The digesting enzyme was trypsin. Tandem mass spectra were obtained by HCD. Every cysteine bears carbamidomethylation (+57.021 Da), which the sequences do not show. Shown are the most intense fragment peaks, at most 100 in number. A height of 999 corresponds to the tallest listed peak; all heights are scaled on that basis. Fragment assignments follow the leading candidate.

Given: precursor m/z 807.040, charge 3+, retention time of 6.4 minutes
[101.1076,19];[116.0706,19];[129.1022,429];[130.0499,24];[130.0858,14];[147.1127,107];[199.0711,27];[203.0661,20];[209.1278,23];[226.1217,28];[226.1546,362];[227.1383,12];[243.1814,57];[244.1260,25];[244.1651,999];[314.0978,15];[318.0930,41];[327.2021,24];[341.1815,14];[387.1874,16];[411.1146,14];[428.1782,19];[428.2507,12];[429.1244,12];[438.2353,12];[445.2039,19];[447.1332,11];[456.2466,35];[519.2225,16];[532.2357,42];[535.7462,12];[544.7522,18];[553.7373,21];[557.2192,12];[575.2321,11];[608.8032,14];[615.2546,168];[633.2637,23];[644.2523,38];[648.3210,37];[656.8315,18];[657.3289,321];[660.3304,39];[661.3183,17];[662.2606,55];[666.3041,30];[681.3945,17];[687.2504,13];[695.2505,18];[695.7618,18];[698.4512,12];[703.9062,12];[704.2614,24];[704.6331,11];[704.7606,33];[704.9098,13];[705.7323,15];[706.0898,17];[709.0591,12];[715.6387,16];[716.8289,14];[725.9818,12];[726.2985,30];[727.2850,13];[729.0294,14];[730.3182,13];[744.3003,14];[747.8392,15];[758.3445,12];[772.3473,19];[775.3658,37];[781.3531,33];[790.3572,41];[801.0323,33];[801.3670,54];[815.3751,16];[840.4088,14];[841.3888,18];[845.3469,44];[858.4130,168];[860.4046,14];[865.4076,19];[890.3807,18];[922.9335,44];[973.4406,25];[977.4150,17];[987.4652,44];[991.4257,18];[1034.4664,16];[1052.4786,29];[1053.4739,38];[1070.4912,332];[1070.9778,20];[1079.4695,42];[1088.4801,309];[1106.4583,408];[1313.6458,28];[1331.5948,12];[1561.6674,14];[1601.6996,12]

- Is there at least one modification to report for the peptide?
  Yes, namely acetylation on the N-terminus.

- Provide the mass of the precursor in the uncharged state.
  The expression (m/z − 1.00728) × 3 evaluates to 2418.098 Da.

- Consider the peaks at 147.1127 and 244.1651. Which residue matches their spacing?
  Spacing 97.0524 -> proline (P), residue mass 97.0528.

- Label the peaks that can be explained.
  147.11 -> y1 +K, 244.17 -> y2 +P, 519.22 -> y4 +CD, 633.26 -> y5 +N, 858.41 -> y7 +PK, 987.47 -> y8 +E, 544.75 -> y9^2 +T, 608.80 -> y10^2 +K, 1313.65 -> y11 +P, 657.33 -> y11^2, 815.38 -> y14^2 +SND, 922.93 -> y16^2 +SK, 130.05 -> b1 +[+42.0106]-S, 447.13 -> b4 +SDD, 575.23 -> b5 +K, 662.26 -> b6 +S, 790.36 -> b7 +K, 991.43 -> b9 +SN, 1106.46 -> b10 +D, 553.74 -> b10^2, 1331.59 -> b12 +PK, 666.30 -> b12^2, 716.83 -> b13^2 +T, 781.35 -> b14^2 +E, 1088.48 -> b19^2, 129.10 -> y1-H2O, 130.09 -> y1-NH3, 226.15 -> y2-H2O, 227.14 -> y2-NH3, 341.18 -> y3-H2O, 615.25 -> y5-H2O, 840.41 -> y7-H2O, 841.39 -> y7-NH3, 1070.49 -> y9-H2O, 535.75 -> y9-H2O^2, 648.32 -> y11-H2O^2, 199.07 -> b2-H2O, 314.10 -> b3-H2O, 429.12 -> b4-H2O, 557.22 -> b5-H2O, 644.25 -> b6-H2O, 772.35 -> b7-H2O, 1079.47 -> b19-H2O^2, 801.03 -> p-H2O^3, 801.37 -> p-NH3^3, 203.07 -> internal SD, 318.09 -> internal SDD, 327.20 -> internal PKT, 445.20 -> internal KSND, 456.25 -> internal PKTE, 681.39 -> internal PKTEPK, 101.11 -> immonium K

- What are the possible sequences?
  [+42.0106]-SSDDKSKSNDPKTEPKNCDPK
Posterior probability: 99%

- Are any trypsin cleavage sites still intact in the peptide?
  4, on the C-terminal side of K5, K7, K12 and K16.